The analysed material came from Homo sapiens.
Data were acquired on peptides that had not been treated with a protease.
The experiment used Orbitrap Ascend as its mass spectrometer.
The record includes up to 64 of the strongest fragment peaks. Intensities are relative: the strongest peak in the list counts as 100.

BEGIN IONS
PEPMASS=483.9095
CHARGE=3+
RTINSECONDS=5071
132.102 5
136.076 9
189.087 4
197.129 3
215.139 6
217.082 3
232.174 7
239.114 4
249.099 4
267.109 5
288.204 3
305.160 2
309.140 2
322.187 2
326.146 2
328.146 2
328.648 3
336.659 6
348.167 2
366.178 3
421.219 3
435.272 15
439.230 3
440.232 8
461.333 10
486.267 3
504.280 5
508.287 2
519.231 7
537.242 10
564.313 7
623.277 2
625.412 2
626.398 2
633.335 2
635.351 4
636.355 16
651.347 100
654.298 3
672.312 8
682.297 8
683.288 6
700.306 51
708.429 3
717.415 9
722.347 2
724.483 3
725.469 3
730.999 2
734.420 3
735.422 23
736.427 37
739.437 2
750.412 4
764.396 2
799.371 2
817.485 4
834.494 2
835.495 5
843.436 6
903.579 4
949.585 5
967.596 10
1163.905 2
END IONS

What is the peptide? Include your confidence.
EHVGNYVSELRF - 99%

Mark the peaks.
| m/z | ion |
|---|---|
| 136.076 | imm(Y) |
| 189.087 | SE-CO internal |
| 217.082 | SE internal |
| 239.114 | a(2) |
| 249.099 | b(2)-H2O |
| 267.109 | b(2) |
| 305.160 | y(2)-NH3 |
| 322.187 | y(2) |
| 348.167 | b(3)-H2O |
| 366.178 | b(3) |
| 435.272 | y(3) |
| 486.267 | SELR internal |
| 519.231 | b(5)-H2O |
| 537.242 | b(5) |
| 564.313 | y(4) |
| 633.335 | y(5)-H2O |
| 651.347 | y(5) |
| 672.312 | a(6) |
| 682.297 | b(6)-H2O |
| 700.306 | b(6) |
| 750.412 | y(6) |
| 799.371 | b(7) |
Likely interfering peptide: THSLPVVVI/2 at m/z 482.80, with y(1) 132.102, b(3) 326.146, b(4) 439.230, b(6) 635.351, b(7) 734.420